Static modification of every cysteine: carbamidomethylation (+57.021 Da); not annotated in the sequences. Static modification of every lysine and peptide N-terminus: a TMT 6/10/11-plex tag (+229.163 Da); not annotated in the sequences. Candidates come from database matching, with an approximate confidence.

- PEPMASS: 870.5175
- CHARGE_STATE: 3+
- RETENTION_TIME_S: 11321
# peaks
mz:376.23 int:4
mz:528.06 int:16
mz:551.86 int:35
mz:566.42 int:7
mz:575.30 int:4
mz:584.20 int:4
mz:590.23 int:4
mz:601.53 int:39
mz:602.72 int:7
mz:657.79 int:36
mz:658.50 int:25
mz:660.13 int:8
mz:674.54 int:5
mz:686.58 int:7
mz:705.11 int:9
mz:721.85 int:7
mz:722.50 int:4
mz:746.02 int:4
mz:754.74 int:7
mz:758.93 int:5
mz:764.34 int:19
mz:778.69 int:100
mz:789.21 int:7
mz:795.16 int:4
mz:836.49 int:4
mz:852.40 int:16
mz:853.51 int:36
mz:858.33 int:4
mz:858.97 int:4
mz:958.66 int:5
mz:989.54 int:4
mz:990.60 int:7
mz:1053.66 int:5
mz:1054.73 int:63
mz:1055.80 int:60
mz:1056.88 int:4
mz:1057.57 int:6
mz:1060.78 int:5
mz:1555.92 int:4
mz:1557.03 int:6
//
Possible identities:
  ADSLLEMIVLQLPSPVVAQK (0.99)
Modifications: only the fixed ones
Mass error: +1.0 ppm
Backbone bonds with an ion: 11 of 19
Neutral mass: 2608.531 Da
Peptide ends: one end was not made by the enzyme
Assignments:
  376.23 y_1
  528.06 y_8 2+
  575.30 y_3
  601.53 b_9 2+
  657.79 b_10 2+
  674.54 y_4
  705.11 y_11 2+
  721.85 b_11 2+
  754.74 y_12 2+
  778.69 b_12 2+
  852.40 y_6-H2O
  853.51 y_6-NH3
  858.33 b_6
  989.54 b_7
  1053.66 b_18 2+
  1054.73 y_8
  1555.92 b_12

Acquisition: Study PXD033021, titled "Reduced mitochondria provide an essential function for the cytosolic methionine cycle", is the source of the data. The sample was sourced from Paratrimastix pyriformis. Sample details: material: cells; tmt channels: differential centrifugation subcellular fractions (LOPIT). Proteolytic enzyme: trypsin. Run on Orbitrap Fusion, fragmented with CID. Fragment masses are of low resolution, good to about 0.5 m/z.